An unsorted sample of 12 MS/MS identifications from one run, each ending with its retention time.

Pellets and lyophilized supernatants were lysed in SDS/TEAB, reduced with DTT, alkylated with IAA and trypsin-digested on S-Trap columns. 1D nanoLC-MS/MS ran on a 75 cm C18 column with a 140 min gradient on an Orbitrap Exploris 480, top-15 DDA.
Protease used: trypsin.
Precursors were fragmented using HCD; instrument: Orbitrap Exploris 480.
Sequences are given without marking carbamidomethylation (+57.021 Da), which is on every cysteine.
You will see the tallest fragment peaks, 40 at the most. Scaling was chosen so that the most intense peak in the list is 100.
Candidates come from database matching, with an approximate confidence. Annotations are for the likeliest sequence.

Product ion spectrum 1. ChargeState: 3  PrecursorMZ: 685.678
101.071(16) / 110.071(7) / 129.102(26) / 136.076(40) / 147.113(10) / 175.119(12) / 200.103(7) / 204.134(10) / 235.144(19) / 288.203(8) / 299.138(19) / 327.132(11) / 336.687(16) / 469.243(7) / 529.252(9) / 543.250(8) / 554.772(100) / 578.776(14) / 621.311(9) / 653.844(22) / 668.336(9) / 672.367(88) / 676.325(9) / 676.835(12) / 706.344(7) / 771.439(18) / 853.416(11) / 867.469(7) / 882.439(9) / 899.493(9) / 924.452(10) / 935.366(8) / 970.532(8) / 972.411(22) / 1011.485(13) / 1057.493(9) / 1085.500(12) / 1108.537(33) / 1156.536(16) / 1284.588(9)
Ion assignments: y1 +K = 147.113, y2 +G = 204.134, y6 = 672.367, y6²⁺ = 336.687, y7 +V = 771.439, y8 +Q = 899.493, y9 +A = 970.532, b2 +YY = 327.132, b7 = 972.411, b8 +L = 1085.500, b8²⁺ = 543.250, b9 +A = 1156.536, b9²⁺ = 578.776, b10 +Q = 1284.588, y1-H2O = 129.102, a2 = 299.138, int. AQ = 200.103, int. PNEK = 469.243, imm Q = 101.071, imm Y = 136.076
Best hit: YYLKCDELAQVPNEKGK
Confidence: confident, 99%
Probably co-isolated: YVPSAFNSQTTR, 2+, precursor 685.84. Ions: y1 = 175.119, y6 = 706.344, y7 = 853.416, y8 = 924.452, y9 = 1011.485, y10 = 1108.537
RT: 50.9 min

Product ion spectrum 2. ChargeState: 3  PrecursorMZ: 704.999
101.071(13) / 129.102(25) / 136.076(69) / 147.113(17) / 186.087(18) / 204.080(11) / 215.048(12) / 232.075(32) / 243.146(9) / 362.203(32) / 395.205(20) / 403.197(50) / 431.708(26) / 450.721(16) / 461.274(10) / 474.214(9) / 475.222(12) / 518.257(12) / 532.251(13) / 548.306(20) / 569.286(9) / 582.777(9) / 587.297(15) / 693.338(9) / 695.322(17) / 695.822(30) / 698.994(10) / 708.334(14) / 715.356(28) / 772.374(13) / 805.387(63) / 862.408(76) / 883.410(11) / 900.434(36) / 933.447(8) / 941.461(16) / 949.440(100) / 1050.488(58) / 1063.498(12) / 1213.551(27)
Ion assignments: y1 +K = 147.113, y3 +SQ = 362.203, y4 +V = 461.274, y5 +S = 548.306, y6 +C = 708.334, y7 +P = 805.387, y7²⁺ = 403.197, y8 +G = 862.408, y8²⁺ = 431.708, y9 +S = 949.440, y9²⁺ = 475.222, y10 +T = 1050.488, y11 +Y = 1213.551, y17²⁺ = 941.461, b2 +AC = 232.075, b4 +NK = 474.214, b5 +L = 587.297, b6 +Q = 715.356, b7 +G = 772.374, b8 +Q = 900.434, b8²⁺ = 450.721, b9 +Y = 1063.498, b9²⁺ = 532.251, b10²⁺ +T = 582.777, y1-H2O = 129.102, b5-H2O = 569.286, b8-NH3 = 883.410, a2 = 204.080, p-H2O³⁺ = 698.994, int. QG = 186.087, int. NK = 243.146, imm Q = 101.071, imm Y = 136.076
Best hit: ACNKLQGQYTSGPCSVSQK
Confidence: confident, 99%
RT: 40.2 min

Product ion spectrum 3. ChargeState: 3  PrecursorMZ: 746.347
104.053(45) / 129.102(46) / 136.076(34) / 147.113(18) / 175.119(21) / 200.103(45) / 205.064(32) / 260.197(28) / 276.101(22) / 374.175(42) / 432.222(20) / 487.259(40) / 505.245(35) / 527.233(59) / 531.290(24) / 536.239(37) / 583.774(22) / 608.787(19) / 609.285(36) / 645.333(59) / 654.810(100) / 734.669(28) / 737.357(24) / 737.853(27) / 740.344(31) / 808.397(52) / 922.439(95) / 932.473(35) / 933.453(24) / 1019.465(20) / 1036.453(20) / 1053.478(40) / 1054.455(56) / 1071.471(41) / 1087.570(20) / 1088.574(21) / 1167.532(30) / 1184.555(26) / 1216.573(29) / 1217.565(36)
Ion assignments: y1 +R = 175.119, y3 +QE = 432.222, y4 +V = 531.290, y5 +N = 645.333, y6 +Y = 808.397, y7 +N = 922.439, y8 +M = 1053.478, y16²⁺ = 1019.465, b2 +QA = 200.103, b9 = 1071.471, b9²⁺ = 536.239, b10 +L = 1184.555, y8-NH3 = 1036.453, b9-NH3 = 1054.455, b10-NH3 = 1167.532, p-H2O³⁺ = 740.344, imm M = 104.053, imm Y = 136.076
Best hit: QALNREEDDLMNYNVQER
Confidence: confident, 99%
RT: 58.8 min

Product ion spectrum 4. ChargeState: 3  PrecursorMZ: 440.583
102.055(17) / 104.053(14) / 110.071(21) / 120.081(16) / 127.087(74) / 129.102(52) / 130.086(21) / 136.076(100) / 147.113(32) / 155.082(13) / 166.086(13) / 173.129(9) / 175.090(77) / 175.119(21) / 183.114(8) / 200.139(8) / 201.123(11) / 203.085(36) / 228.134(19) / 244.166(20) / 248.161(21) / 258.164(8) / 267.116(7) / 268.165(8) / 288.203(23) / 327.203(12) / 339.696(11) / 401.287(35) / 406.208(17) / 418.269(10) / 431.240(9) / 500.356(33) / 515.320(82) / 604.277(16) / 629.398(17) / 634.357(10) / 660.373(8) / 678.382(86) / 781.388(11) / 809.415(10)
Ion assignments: y1 +R = 175.119, y2 +L = 288.203, y3 +I = 401.287, y4 +V = 500.356, y5 +E = 629.398, b3 +NKY = 406.208, p²⁺ = 660.373, imm E = 102.055, imm Y = 136.076
Best hit: NKYPSTEVILR
Confidence: confident, 99%
RT: 49.9 min

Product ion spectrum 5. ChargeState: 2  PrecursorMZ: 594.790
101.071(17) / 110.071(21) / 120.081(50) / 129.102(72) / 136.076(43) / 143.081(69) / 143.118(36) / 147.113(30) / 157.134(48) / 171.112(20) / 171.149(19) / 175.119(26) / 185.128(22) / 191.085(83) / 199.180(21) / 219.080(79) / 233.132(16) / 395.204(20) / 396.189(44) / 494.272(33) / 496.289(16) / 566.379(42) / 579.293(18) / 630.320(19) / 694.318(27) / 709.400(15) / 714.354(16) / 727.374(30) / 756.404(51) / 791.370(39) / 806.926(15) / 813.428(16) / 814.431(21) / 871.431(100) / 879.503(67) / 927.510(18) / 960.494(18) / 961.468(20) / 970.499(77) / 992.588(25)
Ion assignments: y1 +R = 175.119, y3 +GY = 395.204, y4 +V = 494.272, y6 +YV = 756.404, y7 +D = 871.431, y8 +V = 970.499, b2 +SM = 219.080, a2 = 191.085, imm Y = 136.076
Best hit: SMVDYVVGYR
Confidence: confident, 99%
Probably co-isolated: GLVQRPIDLPDGSM(ox)IR, 3+, precursor 594.99. Ions: b2 = 171.112, y5 = 579.293, y6 = 694.318, y7 = 791.370, b8 = 879.503, b9 = 992.588
RT: 72.4 min

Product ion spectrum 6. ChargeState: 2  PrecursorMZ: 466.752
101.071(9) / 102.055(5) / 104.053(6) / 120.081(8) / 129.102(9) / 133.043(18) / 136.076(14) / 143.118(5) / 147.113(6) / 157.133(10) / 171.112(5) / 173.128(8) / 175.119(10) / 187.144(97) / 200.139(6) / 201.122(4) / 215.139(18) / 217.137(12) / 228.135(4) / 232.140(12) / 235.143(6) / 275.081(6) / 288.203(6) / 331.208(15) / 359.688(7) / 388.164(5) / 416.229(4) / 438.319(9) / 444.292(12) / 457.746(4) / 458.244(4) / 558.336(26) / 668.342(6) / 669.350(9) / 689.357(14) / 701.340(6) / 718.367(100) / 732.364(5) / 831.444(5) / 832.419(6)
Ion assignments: y1 +R = 175.119, y2 +G = 232.140, y3 +V = 331.208, y4 +L = 444.292, y5 +N = 558.336, y6 +C = 718.367, y6²⁺ = 359.688, y7 +L = 831.444, y7²⁺ = 416.229, b2 +TL = 215.139, y6-NH3 = 701.340, a2 = 187.144, p-H2O²⁺ = 457.746, p-NH3²⁺ = 458.244, int. NL-CO = 200.139, int. NL = 228.135, int. CN = 275.081, int. LCN = 388.164, imm C(cam) = 133.043
Best hit: TLCNLVGR
Confidence: confident, 99%
RT: 50.4 min

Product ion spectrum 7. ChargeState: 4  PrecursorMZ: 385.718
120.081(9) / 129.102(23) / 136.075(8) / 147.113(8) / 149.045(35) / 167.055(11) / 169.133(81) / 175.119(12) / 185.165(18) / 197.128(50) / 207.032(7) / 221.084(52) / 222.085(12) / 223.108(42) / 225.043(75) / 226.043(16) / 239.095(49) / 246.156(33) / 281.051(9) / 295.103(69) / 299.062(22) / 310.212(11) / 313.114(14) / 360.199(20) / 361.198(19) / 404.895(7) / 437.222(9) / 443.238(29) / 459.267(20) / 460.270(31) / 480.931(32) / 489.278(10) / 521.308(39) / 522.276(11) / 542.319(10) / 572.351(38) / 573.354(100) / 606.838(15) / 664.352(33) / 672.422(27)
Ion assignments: y1 +R = 175.119, y2 +A = 246.156, y4 +KD = 489.278, y9²⁺ = 542.319, y10²⁺ +E = 606.838, y10³⁺ = 404.895, y11²⁺ +D = 664.352, y11³⁺ = 443.238, y12³⁺ +L = 480.931, a2 = 185.165
Best hit: VLDELREPVKDAR
Confidence: confident, 99%
RT: 46.7 min

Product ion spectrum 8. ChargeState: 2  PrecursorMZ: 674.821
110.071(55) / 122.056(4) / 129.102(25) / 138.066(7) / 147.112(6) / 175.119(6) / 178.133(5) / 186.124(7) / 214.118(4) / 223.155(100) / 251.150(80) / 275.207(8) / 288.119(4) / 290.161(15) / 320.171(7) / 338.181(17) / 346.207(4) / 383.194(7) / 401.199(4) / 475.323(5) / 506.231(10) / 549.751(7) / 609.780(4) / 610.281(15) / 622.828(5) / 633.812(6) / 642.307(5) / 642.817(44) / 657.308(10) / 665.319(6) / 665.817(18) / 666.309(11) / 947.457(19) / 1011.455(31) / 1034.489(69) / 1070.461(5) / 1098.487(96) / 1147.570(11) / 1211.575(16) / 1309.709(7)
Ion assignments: y1 +R = 175.119, y9 = 1098.487, y9²⁺ = 549.751, y10 +I = 1211.575, b2 +HI = 251.150, b3 +S = 338.181, b9 = 1011.455, b9²⁺ = 506.231, y8-CH4SO = 947.457, y9-CH4SO = 1034.489, y10-CH4SO = 1147.570, b3-H2O = 320.171, a2 = 223.155, p-CH4SO²⁺ = 642.817, p-H2O²⁺ = 665.817, p-NH3²⁺ = 666.309, imm H = 110.071
Best hit: HISPEM(ox)QATYR
Confidence: confident, 99%
RT: 36.6 min

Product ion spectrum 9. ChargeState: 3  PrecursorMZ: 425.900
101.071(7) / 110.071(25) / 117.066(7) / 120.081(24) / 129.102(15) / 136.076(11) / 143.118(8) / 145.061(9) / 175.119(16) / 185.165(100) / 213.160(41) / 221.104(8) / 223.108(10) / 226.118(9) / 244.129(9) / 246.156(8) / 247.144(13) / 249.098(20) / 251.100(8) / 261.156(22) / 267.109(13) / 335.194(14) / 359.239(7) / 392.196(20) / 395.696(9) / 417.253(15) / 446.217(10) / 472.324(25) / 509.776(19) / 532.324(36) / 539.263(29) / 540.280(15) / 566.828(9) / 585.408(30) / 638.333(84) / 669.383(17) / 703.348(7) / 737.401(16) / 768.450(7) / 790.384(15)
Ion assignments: y1 +R = 175.119, y4 +PFL = 532.324, y5 +H = 669.383, y5²⁺ = 335.194, y6 +V = 768.450, y8²⁺ +SY = 509.776, b2 +SG = 145.061, a2 = 117.066, imm H = 110.071, imm F = 120.081, imm Y = 136.076
Best hit: SGISYVHPFLR
Confidence: confident, 99%
Probably co-isolated: LVVFMNK, 2+, precursor 425.75. Ions: b2 = 213.160, y2 = 261.156, y3 = 392.196, y4 = 539.263, y5 = 638.333, y6 = 737.401
RT: 62.2 min

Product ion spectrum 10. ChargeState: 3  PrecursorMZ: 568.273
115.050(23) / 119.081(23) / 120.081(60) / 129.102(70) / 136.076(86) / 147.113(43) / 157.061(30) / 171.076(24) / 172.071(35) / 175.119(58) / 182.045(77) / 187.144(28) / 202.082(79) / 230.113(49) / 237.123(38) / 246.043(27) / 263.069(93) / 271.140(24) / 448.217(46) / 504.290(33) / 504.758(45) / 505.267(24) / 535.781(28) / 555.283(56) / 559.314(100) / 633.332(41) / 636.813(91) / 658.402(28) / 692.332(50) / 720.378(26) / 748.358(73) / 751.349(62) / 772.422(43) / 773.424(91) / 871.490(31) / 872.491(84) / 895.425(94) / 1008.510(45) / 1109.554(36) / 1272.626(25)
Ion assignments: y1 +R = 175.119, y4 +SKN = 504.290, y5 +E = 633.332, y6 +D = 748.358, y7 +F = 895.425, y7²⁺ = 448.217, y8 +L = 1008.510, y8²⁺ = 504.758, y9 +T = 1109.554, y9²⁺ = 555.283, y10 +Y = 1272.626, y10²⁺ = 636.813, b2 +SN = 202.082, y11-NH3²⁺ = 692.332, int. TQ = 230.113, imm F = 120.081, imm Y = 136.076
Best hit: SNTQYTLFDESKNR
Confidence: fairly confident, 90%
Also possible: SNTQYTIFDESKNR (doubtful, 10%)
RT: 49.6 min

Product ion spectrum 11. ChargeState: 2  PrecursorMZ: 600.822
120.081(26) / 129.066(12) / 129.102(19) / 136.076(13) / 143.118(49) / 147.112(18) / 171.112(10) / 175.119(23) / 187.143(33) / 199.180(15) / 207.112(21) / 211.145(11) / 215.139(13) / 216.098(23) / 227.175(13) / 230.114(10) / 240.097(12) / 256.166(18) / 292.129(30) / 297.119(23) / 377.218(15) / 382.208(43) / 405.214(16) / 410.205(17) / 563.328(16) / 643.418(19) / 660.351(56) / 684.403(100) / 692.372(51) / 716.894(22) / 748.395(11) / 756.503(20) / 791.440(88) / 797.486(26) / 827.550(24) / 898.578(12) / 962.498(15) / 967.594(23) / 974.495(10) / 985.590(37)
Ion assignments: y1 +R = 175.119, y4 +QFI = 563.328, y5 +E = 692.372, y6 +V = 791.440, b2 +(pyro)-QQ = 240.097, b3 +G = 297.119, b4 +I = 410.205, a4 = 382.208, imm F = 120.081
Best hit: (pyro)-QQGIVEQFIR
Confidence: confident, 99%
Probably co-isolated: SFGLIPEIIGR, 2+, precursor 601.35. Ions: b3 = 292.129, b4 = 405.214, y6 = 684.403, y7 = 797.486, y9 = 967.594
RT: 101.5 min

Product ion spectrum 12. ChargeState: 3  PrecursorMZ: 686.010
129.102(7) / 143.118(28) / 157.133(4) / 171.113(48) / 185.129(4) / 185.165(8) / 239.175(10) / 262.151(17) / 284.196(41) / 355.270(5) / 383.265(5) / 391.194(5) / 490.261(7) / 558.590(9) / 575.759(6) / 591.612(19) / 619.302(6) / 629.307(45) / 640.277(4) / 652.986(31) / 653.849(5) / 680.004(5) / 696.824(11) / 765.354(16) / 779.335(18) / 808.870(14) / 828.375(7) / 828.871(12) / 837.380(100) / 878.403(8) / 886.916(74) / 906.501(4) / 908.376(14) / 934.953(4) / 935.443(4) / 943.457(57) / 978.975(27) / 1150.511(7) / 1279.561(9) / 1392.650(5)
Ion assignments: y2 +SR = 262.151, y3 +E = 391.194, y4 +V = 490.261, y5 +E = 619.302, y6 +C = 779.335, y7 +E = 908.376, y9 +NK = 1150.511, y9²⁺ = 575.759, y10 +E = 1279.561, y10²⁺ = 640.277, y11 +L = 1392.650, y11²⁺ = 696.824, y12²⁺ +H = 765.354, y13²⁺ +S = 808.870, y14²⁺ +G = 837.380, y15²⁺ +V = 886.916, y15³⁺ = 591.612, y16²⁺ +L = 943.457, y16³⁺ = 629.307, y17²⁺ +A = 978.975, y17³⁺ = 652.986, b2 +VA = 171.113, b3 +L = 284.196, b4 +V = 383.265, b9 = 906.501, y14-H2O²⁺ = 828.375, y14-NH3²⁺ = 828.871, y15-NH3²⁺ = 878.403, a2 = 143.118, a4 = 355.270, p-H2O³⁺ = 680.004, int. AL-CO = 157.133, int. AL = 185.129
Best hit: VALVGSHLENKECEVESR
Confidence: confident, 99%
RT: 45.5 min